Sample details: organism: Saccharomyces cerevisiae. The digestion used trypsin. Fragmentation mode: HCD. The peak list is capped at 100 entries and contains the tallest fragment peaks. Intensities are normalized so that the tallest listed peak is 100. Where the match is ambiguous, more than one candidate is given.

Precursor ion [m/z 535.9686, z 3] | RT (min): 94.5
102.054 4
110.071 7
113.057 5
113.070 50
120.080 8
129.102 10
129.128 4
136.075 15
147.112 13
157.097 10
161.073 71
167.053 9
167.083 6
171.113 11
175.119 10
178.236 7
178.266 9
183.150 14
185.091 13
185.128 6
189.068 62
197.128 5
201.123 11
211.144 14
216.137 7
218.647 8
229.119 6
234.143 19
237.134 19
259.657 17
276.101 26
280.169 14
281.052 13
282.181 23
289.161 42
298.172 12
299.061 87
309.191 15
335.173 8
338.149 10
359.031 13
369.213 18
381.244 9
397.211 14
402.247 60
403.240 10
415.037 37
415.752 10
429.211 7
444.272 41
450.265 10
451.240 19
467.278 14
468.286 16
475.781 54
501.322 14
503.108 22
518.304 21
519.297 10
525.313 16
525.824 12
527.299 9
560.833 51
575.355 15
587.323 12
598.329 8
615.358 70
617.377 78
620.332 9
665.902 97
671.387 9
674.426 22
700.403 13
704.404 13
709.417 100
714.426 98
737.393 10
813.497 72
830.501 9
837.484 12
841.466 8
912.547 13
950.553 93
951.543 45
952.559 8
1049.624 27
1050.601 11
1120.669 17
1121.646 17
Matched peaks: 709.417 y14++, 714.426 y7+, 665.902 y13++, 950.553 y9+, 617.377 y12++, 813.497 y8+, 161.073 a2+, 615.358 y6+, 189.068 b2+, 402.247 y4+, 475.781 y9++, 560.833 y11++, 289.161 y3+, 444.272 y13+++, 1049.624 y10+, 276.101 b3+, 282.181 PLA internal, 237.134 VH internal, 369.213 SPLA internal, 1120.669 y11+, 525.313 y10++, 211.144 PL internal, 183.150 PL-CO internal, 397.211 b8++, 185.091 SP internal, 171.113 AV internal, 175.119 y1+, 157.097 SP-CO internal, 598.329 y6-NH3+, 110.071 immonium H, 167.083 SP-H2O internal, 185.128 LA internal
First choice: GMSPLAVHVVNVLGGR
ID confidence: 0.99
Molecular formula: C70H120N22O19S
Error: +1.2 ppm
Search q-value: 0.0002
Neutral mass: 1604.884 Da